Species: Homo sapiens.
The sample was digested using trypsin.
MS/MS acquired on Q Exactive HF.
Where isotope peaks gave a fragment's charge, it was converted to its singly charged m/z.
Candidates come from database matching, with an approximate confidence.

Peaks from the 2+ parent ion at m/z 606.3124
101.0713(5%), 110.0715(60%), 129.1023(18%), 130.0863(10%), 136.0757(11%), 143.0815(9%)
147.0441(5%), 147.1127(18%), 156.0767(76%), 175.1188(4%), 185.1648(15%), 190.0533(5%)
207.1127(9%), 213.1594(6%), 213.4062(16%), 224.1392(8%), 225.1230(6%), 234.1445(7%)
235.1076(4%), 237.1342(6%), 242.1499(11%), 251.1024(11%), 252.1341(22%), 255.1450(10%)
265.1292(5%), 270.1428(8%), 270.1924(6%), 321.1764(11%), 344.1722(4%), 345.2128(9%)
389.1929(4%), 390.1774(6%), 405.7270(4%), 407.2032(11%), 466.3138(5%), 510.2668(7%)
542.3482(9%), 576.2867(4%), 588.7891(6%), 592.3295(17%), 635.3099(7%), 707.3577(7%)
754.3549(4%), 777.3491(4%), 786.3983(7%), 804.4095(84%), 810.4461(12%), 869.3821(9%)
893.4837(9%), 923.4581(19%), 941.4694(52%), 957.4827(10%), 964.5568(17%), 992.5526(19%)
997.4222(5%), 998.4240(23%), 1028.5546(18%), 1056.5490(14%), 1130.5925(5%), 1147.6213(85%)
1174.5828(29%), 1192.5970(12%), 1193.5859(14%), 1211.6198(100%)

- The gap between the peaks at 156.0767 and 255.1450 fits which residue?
  The residue mass of valine (V) is 99.0684, which matches the gap of 99.0683.

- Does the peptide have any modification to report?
  Reportable modification: yes; oxidation on M8.

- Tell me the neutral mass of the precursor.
  Result 1210.610 Da; calc: (m/z − 1.00728) × 2.

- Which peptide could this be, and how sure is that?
  RLPVTNEM[Oxidation]VH 99%

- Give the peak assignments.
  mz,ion
110.07,imm. H
156.08,y1
237.13,y2-H2O
255.15,y2
270.19,b2
405.73,b7 2+
466.31,b4
810.45,b7
893.48,b8-CH4SO
957.48,b8
992.55,b9-CH4SO
1028.55,a9
1056.55,b9
1211.62,precursor

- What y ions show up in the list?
  y1 and y2.

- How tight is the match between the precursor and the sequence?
  By calculation the m/z is 606.3137, which means an error of -2.1 ppm.

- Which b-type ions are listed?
  b2, b4, b7, b8 and b9.

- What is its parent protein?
  Dynamin-1-like protein (DNM1L, O00429), residues 475 to 484.